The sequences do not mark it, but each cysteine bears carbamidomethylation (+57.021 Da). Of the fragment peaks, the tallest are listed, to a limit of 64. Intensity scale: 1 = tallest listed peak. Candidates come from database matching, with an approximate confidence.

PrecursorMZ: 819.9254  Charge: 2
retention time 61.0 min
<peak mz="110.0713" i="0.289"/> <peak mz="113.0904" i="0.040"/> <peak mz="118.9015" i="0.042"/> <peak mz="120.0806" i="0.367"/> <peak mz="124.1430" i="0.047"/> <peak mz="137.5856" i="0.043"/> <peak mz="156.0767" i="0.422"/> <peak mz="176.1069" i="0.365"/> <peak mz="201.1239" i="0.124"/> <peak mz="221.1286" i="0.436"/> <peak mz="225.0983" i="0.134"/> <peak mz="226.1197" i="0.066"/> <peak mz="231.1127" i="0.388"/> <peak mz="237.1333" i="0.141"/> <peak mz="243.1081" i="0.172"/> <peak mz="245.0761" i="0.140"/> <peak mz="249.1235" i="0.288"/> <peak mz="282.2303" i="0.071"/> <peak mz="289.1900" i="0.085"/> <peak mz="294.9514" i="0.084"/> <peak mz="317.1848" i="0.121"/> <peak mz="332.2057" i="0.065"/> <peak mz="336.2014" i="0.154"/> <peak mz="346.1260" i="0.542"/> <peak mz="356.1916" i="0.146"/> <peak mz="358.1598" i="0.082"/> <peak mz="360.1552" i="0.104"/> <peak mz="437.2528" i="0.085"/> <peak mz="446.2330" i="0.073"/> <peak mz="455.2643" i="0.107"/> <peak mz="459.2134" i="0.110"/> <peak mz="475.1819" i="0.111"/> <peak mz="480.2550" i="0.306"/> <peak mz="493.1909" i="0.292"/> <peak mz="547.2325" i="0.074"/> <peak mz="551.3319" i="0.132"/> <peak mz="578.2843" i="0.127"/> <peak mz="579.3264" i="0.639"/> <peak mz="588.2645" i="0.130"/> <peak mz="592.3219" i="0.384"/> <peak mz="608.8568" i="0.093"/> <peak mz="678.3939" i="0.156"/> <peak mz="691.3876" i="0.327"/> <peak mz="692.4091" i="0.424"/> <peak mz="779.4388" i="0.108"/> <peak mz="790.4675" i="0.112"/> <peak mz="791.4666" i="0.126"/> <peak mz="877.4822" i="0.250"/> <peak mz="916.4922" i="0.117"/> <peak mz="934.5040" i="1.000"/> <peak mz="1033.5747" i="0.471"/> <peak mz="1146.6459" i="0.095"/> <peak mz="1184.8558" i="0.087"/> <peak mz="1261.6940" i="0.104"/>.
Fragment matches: imm(H) (110.0713), imm(F) (120.0806), y1 (156.0767), int LS (201.1239), a2 (221.1286), y2-H2O (225.0983), b2-H2O (231.1127), int VH (237.1333), y2 (243.1081), int ED (245.0761), b2 (249.1235), int VVH (336.2014), int TED (346.1260), y3 (356.1916), int EDL (358.1598), b3-H2O (360.1552), y4-H2O (437.2528), y4 (455.2643), b4-H2O (475.1819), b4 (493.1909), b5-H2O (588.2645), y5 (592.3219), y6 (691.3876), y7 (790.4675), y8 (877.4822), y9-H2O (916.4922), y9 (934.5040), y10 (1033.5747), y11 (1146.6459), y12 (1261.6940)
Top candidate: FTEDLVGSVVHVLSH
Reliability: very high
Other contenders: none
PTMs: none
Calculated monoisotopic mass: 1637.8413 Da
Error: -3.1 ppm
Explained intensity: 68%
Protein match: MTOR-associated protein MEAK7 (MEAK7, Q6P9B6)
Location: 129-143
Species: Homo sapiens
Observed mass: 1637.836 Da
Order not fixed by the main ion series: F1-T2

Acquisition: Derived from Homo sapiens. The peptide ions were fragmented by HCD.